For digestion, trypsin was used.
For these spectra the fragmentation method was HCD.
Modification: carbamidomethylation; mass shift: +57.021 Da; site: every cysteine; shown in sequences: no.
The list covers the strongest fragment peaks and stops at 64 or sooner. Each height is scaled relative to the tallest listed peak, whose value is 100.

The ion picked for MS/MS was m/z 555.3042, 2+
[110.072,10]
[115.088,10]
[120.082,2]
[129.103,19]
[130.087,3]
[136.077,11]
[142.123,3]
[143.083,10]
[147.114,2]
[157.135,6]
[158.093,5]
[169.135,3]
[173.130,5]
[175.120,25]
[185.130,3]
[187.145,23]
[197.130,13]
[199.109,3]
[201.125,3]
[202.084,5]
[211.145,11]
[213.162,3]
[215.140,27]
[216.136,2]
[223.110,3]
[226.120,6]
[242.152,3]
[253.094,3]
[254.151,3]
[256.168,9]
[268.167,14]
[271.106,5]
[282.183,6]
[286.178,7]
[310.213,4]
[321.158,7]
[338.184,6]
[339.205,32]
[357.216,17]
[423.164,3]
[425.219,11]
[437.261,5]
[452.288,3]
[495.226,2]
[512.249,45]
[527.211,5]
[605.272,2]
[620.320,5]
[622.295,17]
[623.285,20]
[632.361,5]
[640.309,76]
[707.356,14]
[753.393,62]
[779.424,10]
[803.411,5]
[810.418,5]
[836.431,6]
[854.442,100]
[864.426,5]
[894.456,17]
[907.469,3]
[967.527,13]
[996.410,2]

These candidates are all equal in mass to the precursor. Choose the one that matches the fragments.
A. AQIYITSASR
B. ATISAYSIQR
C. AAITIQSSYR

Answer: C (AAITIQSSYR). Count the b and y ions that match: 1 for A, 2 for B and 11 for C.

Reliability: high
Explained peaks: 115.088 -> a2, 136.077 -> immonium Y, 143.083 -> b2, 157.135 -> internal AI-CO, 158.093 -> y1-NH3, 175.120 -> y1, 185.130 -> internal AI, 187.145 -> internal IT-CO, 197.130 -> internal IT-H2O, 215.140 -> internal IT, 242.152 -> internal IQ, 256.168 -> b3, 268.167 -> internal AIT-H2O, 286.178 -> internal AIT, 321.158 -> y2-NH3, 338.184 -> y2, 339.205 -> b4-H2O, 357.216 -> b4, 425.219 -> y3, 452.288 -> b5-H2O, 495.226 -> y4-NH3, 512.249 -> y4, 622.295 -> y5-H2O, 623.285 -> y5-NH3, 640.309 -> y5, 753.393 -> y6, 836.431 -> y7-H2O, 854.442 -> y7, 967.527 -> y8